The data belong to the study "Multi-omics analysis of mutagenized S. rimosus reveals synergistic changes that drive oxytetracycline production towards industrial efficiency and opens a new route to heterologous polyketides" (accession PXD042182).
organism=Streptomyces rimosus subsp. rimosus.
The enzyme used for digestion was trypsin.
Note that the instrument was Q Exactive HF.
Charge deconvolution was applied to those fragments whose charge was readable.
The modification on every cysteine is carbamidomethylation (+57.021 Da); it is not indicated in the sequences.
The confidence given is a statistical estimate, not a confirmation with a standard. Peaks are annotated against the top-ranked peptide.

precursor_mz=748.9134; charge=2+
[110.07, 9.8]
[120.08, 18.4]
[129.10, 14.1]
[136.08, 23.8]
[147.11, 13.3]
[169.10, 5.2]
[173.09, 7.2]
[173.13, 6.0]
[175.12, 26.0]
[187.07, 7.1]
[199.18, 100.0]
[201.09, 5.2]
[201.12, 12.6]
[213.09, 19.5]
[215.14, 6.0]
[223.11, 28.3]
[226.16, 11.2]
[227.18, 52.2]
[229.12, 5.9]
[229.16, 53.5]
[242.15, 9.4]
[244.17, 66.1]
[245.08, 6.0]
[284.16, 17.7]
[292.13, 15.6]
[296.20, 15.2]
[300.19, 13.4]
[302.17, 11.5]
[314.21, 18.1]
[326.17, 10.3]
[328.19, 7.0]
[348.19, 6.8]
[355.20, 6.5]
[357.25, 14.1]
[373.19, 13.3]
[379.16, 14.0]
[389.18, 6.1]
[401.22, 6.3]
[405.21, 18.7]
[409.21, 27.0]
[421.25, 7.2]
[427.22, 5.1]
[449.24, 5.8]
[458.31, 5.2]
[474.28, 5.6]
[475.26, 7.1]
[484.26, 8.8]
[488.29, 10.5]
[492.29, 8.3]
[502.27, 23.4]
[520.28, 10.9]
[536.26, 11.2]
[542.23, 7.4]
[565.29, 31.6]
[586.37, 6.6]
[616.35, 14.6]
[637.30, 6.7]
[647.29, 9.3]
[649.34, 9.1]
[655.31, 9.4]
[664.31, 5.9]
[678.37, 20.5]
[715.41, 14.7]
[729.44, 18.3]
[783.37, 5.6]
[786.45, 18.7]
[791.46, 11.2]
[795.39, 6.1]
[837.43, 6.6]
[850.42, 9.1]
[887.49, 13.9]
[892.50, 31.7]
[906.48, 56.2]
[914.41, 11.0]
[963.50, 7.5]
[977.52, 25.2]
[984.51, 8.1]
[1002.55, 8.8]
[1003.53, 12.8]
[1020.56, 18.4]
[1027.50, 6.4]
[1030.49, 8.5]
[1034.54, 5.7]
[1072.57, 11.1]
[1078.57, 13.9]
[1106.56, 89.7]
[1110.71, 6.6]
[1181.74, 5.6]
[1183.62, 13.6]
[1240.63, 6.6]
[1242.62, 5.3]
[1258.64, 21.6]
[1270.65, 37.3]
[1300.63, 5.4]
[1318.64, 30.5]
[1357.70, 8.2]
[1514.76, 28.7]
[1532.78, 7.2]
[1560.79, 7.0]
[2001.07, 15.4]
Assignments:
  129.10 y1-H2O
  136.08 Y immonium
  147.11 y1
  199.18 a2
  226.16 y2-H2O
  227.18 b2
  244.17 y2
  296.20 b3-H2O
  314.21 b3
  357.25 y3
  373.19 int(LQM)
  379.16 int(SYQ)
  405.21 int(QYL)
  488.29 y4
  502.27 y8-NH3(2+)
  536.26 int(YLQM)
  542.23 int(SYQY)
  616.35 y5
  729.44 y6
  892.50 y7
  1003.53 y8-NH3
  1020.56 y8
  1183.62 y9
  1270.65 y10
Leading candidate: LLSYQYLQMLPK
Probability correct: 0.99
Theoretical neutral mass: 1495.8109 Da; Precursor mass error: +0.9 ppm; Explained intensity: 36%; Source protein: Modulator of FtsH protease HflK (hflK1, A0ABY3Z932); Protein's organism: Streptomyces rimosus; Neutral mass: 1495.812 Da